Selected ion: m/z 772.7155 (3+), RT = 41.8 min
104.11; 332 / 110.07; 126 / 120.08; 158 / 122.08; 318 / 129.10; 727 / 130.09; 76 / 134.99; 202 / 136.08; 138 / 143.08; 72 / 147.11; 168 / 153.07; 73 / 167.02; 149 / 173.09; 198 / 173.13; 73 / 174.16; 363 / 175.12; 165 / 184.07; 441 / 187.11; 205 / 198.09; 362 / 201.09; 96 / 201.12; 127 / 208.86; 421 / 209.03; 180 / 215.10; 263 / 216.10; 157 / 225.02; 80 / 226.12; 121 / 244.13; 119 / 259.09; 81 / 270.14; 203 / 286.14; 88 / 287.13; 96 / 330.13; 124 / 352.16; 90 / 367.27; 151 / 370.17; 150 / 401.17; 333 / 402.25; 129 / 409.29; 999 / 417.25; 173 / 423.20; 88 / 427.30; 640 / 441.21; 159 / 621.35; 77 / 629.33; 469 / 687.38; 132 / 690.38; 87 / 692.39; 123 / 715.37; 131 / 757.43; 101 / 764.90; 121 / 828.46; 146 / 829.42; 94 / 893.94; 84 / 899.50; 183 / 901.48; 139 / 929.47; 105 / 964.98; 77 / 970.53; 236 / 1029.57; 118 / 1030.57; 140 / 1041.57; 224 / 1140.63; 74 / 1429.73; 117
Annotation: 129.10 [y1-H2O]; 130.09 [y1-NH3]; 147.11 [y1]; 198.09 [b3-H2O]; 201.12 [y2-NH3]; 216.10 [b3]; 226.12 [internal AAT-H2O]; 244.13 [internal AAT]; 286.14 [internal DVA]; 287.13 [b4]; 330.13 [internal AEE]; 370.17 [b5-H2O]; 401.17 [internal AAEE]; 417.25 [y5]; 441.21 [b6-H2O]; 629.33 [y7]; 715.37 [y16^2+]; 757.43 [y8]; 764.90 [y17^2+]; 828.46 [y9]; 829.42 [y18^2+]; 893.94 [y19^2+]; 899.50 [y10]; 929.47 [y20^2+]; 964.98 [y21^2+]; 970.53 [y11]; 1041.57 [y12]; 1140.63 [y13]; 1429.73 [y16]
Likeliest peptide: GSAATAAEEVSSDVAAAAKPDAGAAK
Confidence: confident, 99%
Formula: C95H158N28O39 | Share of listed intensity explained: 41% | Bond coverage: 17 of 25 | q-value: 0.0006 | Precursor neutral mass: 2315.125 Da

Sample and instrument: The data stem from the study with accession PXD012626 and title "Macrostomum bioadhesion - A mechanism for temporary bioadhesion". Species of origin: Macrostomum lignano. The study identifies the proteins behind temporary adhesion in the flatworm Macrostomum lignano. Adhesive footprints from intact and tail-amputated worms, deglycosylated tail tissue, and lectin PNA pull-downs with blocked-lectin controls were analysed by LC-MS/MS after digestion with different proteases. Experimental condition: strain: DV1. Proteins were proteolysed with trypsin. Instrument: Q Exactive (fragmentation by HCD).